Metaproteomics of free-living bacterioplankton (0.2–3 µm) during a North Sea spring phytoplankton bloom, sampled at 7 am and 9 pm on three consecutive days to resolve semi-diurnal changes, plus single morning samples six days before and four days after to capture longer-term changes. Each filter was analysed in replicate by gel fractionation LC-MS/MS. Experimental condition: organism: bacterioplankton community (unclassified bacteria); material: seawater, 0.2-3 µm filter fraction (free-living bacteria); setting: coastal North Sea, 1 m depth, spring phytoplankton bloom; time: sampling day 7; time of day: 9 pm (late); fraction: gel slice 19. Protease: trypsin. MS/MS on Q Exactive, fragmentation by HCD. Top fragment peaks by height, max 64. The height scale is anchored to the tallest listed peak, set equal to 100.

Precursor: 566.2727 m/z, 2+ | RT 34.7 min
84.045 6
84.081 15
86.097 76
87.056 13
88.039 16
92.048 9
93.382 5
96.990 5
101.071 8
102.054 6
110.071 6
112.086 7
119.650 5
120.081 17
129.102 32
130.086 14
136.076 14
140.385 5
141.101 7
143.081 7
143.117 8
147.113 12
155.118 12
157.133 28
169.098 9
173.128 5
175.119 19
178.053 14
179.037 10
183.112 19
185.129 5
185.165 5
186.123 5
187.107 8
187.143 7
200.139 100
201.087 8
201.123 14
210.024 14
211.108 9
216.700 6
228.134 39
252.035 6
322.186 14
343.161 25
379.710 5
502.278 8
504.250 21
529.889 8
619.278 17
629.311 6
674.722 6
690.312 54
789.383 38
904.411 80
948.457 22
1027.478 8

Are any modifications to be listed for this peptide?
No modifications to list.

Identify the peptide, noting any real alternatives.
#1 NLDVADNSGAR: 99%

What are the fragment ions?
y1 (175.119) | y5 (504.250) | y6 (619.278) | y7 (690.312) | y8 (789.383) | y9 (904.411) | b2 (228.134) | b3 (343.161) | b2-NH3 (211.108) | a1 (87.056) | a2 (200.139) | imm L/I (86.097) | imm D (88.039) | imm R-NH3 (112.086)

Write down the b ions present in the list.
b2 and b3.

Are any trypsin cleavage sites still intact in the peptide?
None.